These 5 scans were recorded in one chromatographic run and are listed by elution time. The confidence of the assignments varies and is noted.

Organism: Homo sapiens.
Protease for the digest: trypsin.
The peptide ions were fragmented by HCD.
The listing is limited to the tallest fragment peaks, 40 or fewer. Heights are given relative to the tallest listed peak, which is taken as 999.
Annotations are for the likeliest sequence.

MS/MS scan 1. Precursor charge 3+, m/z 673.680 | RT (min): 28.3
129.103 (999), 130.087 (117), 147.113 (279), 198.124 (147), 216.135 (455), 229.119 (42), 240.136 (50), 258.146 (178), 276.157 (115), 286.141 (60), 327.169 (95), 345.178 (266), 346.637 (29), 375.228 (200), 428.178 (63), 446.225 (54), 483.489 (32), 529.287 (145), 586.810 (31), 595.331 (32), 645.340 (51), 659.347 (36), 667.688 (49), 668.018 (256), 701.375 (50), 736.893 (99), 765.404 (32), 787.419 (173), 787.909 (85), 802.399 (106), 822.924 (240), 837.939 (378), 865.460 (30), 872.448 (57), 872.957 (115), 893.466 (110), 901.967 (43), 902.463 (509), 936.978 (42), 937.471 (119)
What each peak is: [(147.113, "y1 +K"), (276.157, "y2 +E"), (375.228, "y3 +V"), (802.399, "y8"), (529.287, "y10++ +RV"), (586.810, "y11++ +N[Deamidated]"), (787.419, "y15++"), (837.939, "y16++ +T"), (902.463, "y17++ +E"), (216.135, "b2 +SK"), (345.178, "b3 +E"), (446.225, "b4 +T"), (701.375, "b13++"), (736.893, "b14++ +A"), (765.404, "b15++ +G"), (822.924, "b16++ +D"), (872.448, "b17++ +V"), (936.978, "b18++ +E"), (129.103, "y1-H2O"), (130.087, "y1-NH3"), (258.146, "y2-H2O"), (893.466, "y17-H2O++"), (198.124, "b2-H2O"), (327.169, "b3-H2O"), (667.688, "parent-H2O+++"), (668.018, "parent-NH3+++"), (229.119, "int(VE)"), (428.178, "int(PSAGD)"), (872.957, "b17++ 13C")]
Match: SKETTATKN[Deamidated]RVPSAGDVEK, 90%
Modifications: deamidation on N9; Elemental formula: C83H143N25O33

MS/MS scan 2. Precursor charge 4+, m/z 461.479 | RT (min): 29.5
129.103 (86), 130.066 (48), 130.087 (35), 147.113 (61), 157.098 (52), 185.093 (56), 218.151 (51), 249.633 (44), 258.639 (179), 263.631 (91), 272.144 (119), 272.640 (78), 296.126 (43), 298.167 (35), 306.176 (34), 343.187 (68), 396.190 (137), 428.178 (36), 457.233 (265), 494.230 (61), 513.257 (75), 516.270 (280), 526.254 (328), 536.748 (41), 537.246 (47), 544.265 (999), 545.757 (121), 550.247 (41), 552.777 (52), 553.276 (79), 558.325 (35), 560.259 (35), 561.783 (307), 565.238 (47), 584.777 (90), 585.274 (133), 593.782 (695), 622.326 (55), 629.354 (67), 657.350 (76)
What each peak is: [(147.113, "y1 +K"), (218.151, "y2 +A"), (494.230, "y4 +EM[Oxidation]"), (622.326, "y5 +K"), (593.782, "y10++"), (396.190, "y10+++"), (343.187, "b2 +RW"), (457.233, "b3 +N"), (544.265, "b4 +S"), (272.640, "b4++"), (657.350, "b5 +L"), (129.103, "y1-H2O"), (130.087, "y1-NH3"), (558.325, "y5-CH4SO"), (561.783, "y10-CH4SO++"), (584.777, "y10-H2O++"), (585.274, "y10-NH3++"), (526.254, "b4-H2O"), (263.631, "b4-H2O++"), (516.270, "a4"), (629.354, "a5"), (157.098, "int(PS-CO)"), (185.093, "int(PS)"), (428.178, "int(PSEN)"), (565.238, "int(PSENH)")]
Match: RWNSLPSENHKEM[Oxidation]AK, 99%
Modifications: oxidation on M13; Elemental formula: C78H123N25O25S

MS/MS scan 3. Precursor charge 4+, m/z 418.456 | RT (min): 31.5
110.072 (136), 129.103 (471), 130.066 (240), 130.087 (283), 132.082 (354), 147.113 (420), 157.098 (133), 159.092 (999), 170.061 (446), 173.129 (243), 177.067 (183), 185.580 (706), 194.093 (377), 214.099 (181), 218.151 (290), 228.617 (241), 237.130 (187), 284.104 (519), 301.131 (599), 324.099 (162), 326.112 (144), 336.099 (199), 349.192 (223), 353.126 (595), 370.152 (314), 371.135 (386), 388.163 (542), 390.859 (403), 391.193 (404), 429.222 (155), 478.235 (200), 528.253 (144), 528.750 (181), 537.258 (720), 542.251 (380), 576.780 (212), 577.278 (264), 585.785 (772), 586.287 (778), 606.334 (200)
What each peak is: [(147.113, "y1 +K"), (218.151, "y2 +A"), (349.192, "y3 +M"), (478.235, "y4 +E"), (606.334, "y5 +K"), (429.222, "y7++ +NH"), (537.258, "y9++ +SE"), (585.785, "y10++ +P"), (390.859, "y10+++"), (301.131, "b2 +WN"), (388.163, "b3 +S"), (129.103, "y1-H2O"), (130.087, "y1-NH3"), (528.253, "y9-H2O++"), (528.750, "y9-NH3++"), (576.780, "y10-H2O++"), (284.104, "b2-NH3"), (370.152, "b3-H2O"), (371.135, "b3-NH3"), (110.072, "H immonium"), (159.092, "W immonium"), (391.193, "y10+++ 13C"), (577.278, "y10-H2O++ 13C"), (586.287, "y10++ 13C")]
Match: WNSLPSENHKEMAK, 99%
Modifications: none; Elemental formula: C72H111N21O23S

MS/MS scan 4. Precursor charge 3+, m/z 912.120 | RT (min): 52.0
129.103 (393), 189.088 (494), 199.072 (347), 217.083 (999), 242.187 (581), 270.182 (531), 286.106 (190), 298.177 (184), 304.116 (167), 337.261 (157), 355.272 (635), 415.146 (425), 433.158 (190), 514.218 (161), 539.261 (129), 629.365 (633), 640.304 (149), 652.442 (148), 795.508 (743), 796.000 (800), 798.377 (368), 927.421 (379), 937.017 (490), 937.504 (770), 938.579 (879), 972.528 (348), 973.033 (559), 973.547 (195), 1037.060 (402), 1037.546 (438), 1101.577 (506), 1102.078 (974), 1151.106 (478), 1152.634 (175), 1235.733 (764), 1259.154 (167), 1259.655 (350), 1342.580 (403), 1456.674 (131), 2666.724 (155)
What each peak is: [(937.504, "y7"), (937.017, "y16++"), (972.528, "y17++ +A"), (1037.060, "y18++ +E"), (1101.577, "y19++ +E"), (1151.106, "y20++ +V"), (1259.154, "y22++ +SE"), (217.083, "b2 +SE"), (304.116, "b3 +S"), (433.158, "b4 +E"), (129.103, "y1-H2O"), (199.072, "b2-H2O"), (286.106, "b3-H2O"), (415.146, "b4-H2O"), (514.218, "b5-H2O"), (189.088, "a2"), (973.033, "y17++ 13C"), (1102.078, "y19++ 13C"), (1259.655, "y22++ 13C")]
Match: SESEVEEAAAIIAQRPDNPREFFK selected as M+1, 90%
Modifications: none; Elemental formula: C119H185N33O41

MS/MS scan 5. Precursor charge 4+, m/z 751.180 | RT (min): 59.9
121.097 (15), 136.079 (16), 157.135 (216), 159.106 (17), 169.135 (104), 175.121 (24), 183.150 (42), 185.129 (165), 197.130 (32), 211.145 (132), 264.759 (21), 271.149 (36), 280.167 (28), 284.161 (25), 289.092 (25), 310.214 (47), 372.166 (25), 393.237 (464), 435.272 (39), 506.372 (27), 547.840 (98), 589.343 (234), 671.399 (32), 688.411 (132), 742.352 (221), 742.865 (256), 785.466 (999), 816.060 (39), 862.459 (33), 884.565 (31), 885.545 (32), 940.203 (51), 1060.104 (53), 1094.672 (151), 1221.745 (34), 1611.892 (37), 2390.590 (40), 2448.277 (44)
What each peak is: [(175.121, "y1 +R"), (589.343, "y5"), (688.411, "y6 +V"), (785.466, "y7 +P"), (393.237, "y7++"), (1094.672, "y10 +PLV"), (547.840, "y10++"), (185.129, "b2 +AL"), (157.135, "a2"), (169.135, "int(VP-CO)"), (183.150, "int(LP-CO)"), (197.130, "int(VP)"), (211.145, "int(LP)"), (284.161, "int(PVS)"), (310.214, "int(PLV)")]
Match: ALMDSLGPEWRLKLPSIPLVPVSAQKR, 60%